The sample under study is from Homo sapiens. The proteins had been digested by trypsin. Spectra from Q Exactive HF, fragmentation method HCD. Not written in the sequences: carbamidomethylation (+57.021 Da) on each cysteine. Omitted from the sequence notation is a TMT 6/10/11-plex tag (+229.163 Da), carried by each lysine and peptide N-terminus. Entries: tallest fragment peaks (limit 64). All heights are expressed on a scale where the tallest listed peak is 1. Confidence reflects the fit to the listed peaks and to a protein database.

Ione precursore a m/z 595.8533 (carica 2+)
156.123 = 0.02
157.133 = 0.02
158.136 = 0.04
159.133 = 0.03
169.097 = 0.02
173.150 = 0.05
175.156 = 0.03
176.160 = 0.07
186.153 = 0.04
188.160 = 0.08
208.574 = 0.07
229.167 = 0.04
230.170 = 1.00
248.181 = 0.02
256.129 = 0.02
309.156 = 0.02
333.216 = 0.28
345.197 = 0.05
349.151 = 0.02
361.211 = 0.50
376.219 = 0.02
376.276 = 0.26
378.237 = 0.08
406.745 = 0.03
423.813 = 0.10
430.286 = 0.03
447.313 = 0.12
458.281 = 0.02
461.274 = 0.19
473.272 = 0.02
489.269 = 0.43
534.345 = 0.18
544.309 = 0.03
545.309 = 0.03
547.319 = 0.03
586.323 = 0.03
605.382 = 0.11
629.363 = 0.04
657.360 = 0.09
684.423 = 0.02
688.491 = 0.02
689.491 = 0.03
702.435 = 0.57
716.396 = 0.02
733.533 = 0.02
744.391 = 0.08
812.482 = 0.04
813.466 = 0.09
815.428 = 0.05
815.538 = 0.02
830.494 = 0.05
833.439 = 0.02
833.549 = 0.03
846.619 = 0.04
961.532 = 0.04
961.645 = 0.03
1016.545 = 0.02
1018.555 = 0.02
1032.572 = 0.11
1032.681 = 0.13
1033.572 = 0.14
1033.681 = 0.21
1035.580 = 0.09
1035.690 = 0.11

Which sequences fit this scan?
MQPASAK
Estimated confidence: 99%
Other possibilities: n/a

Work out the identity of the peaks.
internal-PA 169.097
intact tag 230.170
internal-PAS 256.129
a1 333.216
b1 361.211
y1 376.276
y6-H2O(2+) 406.745
y2-NH3 430.286
y2 447.313
a2 461.274
b2 489.269
y3 534.345
b3 586.323
y4 605.382
a4 629.363
b4 657.360
y5-H2O 684.423
y5 702.435
a5 716.396
b5 744.391
y6-H2O 812.482
y6-NH3 813.466
b6 815.428
y6 830.494

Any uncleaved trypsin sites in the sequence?
The peptide contains none.

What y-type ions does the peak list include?
y1, y2, y3, y4, y5 and y6.